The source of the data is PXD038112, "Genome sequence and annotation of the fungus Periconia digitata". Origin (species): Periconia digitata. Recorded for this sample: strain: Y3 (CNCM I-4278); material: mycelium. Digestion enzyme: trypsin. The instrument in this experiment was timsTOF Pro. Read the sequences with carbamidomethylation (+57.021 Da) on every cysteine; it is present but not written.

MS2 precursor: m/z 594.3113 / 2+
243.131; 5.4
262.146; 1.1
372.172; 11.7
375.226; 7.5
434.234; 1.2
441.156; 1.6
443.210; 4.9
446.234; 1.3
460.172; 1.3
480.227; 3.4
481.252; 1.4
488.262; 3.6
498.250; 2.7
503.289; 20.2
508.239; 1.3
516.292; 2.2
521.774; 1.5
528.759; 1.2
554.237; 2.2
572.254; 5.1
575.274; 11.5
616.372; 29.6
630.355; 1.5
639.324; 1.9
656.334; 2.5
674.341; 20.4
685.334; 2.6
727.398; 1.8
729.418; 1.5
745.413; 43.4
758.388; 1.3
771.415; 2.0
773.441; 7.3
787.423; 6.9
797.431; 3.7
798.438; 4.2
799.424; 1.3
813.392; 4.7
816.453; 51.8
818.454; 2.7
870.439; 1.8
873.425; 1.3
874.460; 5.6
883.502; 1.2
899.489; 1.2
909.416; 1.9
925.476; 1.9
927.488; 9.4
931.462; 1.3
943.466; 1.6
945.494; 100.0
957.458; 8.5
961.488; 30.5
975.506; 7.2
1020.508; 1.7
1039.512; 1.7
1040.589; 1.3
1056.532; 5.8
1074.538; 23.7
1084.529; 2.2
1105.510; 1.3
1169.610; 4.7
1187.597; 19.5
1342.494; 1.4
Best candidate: LEEAEIQLSR (0.99)
Elemental formula: C50H86N14O19 | Monoisotopic mass: 1186.6194 Da | Error: -9.5 ppm | Intensity explained: 65% | Backbone bonds with an ion: 8 of 9 | Protein match: DUF221-domain-containing protein (PDIGIT_LOCUS15514, A0A9W4UUW8) | Location: 252-261 | Taxon: Periconia digitata | Order not fixed by the main ion series: S9-R10
Labelled peaks:
243.131; 5.4 "b2"
262.146; 1.1 "y2"
372.172; 11.7 "b3"
375.226; 7.5 "y3"
434.234; 1.2 "n/a"
441.156; 1.6 "n/a"
443.210; 4.9 "b4"
446.234; 1.3 "n/a"
460.172; 1.3 "n/a"
480.227; 3.4 "n/a"
481.252; 1.4 "n/a"
488.262; 3.6 "n/a"
498.250; 2.7 "n/a"
503.289; 20.2 "y4"
508.239; 1.3 "n/a"
516.292; 2.2 "n/a"
521.774; 1.5 "n/a"
528.759; 1.2 "y9-H2O^2"
554.237; 2.2 "b5-H2O"
572.254; 5.1 "b5"
575.274; 11.5 "n/a"
616.372; 29.6 "y5"
630.355; 1.5 "n/a"
639.324; 1.9 "n/a"
656.334; 2.5 "n/a"
674.341; 20.4 "n/a"
685.334; 2.6 "b6"
727.398; 1.8 "y6-H2O"
729.418; 1.5 "n/a"
745.413; 43.4 "y6"
758.388; 1.3 "n/a"
771.415; 2.0 "n/a"
773.441; 7.3 "n/a"
787.423; 6.9 "n/a"
797.431; 3.7 "n/a"
798.438; 4.2 "y7-H2O"
799.424; 1.3 "y7-NH3"
813.392; 4.7 "b7"
816.453; 51.8 "y7"
818.454; 2.7 "n/a"
870.439; 1.8 "n/a"
873.425; 1.3 "n/a"
874.460; 5.6 "n/a"
883.502; 1.2 "n/a"
899.489; 1.2 "n/a"
909.416; 1.9 "n/a"
925.476; 1.9 "n/a"
927.488; 9.4 "y8-H2O"
931.462; 1.3 "n/a"
943.466; 1.6 "n/a"
945.494; 100.0 "y8"
957.458; 8.5 "n/a"
961.488; 30.5 "n/a"
975.506; 7.2 "n/a"
1020.508; 1.7 "n/a"
1039.512; 1.7 "n/a"
1040.589; 1.3 "n/a"
1056.532; 5.8 "y9-H2O"
1074.538; 23.7 "y9"
1084.529; 2.2 "n/a"
1105.510; 1.3 "n/a"
1169.610; 4.7 "n/a"
1187.597; 19.5 "n/a"
1342.494; 1.4 "n/a"